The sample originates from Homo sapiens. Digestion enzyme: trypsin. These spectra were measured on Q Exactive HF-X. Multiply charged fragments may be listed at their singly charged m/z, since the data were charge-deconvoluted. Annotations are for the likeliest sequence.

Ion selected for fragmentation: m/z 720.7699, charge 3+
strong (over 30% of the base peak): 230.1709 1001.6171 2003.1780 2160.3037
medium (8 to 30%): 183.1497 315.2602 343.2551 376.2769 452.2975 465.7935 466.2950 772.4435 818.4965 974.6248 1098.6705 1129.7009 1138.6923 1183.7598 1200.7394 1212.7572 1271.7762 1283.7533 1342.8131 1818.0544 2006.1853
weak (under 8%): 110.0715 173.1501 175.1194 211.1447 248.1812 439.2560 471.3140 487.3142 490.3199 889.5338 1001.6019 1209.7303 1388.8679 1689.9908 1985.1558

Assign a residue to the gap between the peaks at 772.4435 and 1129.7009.
The observed gap, 357.2574, agrees with the residue mass of lysine (K) with a TMT 6/10/11-plex tag, 357.2579.

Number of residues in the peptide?
16 residues in total.

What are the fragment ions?
376.2769	y1 +K[+229.1629]
490.3199	y2 +N
818.4965	y6
889.5338	y7 +A
1388.8679	y10 +K[+229.1629]AA
1689.9908	y13 +TAE
1818.0544	y15 +GA
343.2551	b1 +[+229.1629]-L
471.3140	b3 +GA
772.4435	b6 +TAE
1129.7009	b7 +K[+229.1629]
1200.7394	b8 +A
1271.7762	b9 +A
1342.8131	b10 +A
315.2602	a1
2160.3037	precursor
230.1709	cleaved tag

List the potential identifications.
- [+229.1629]-LGATAEK[+229.1629]AAAVGTANK[+229.1629], almost certain, 99%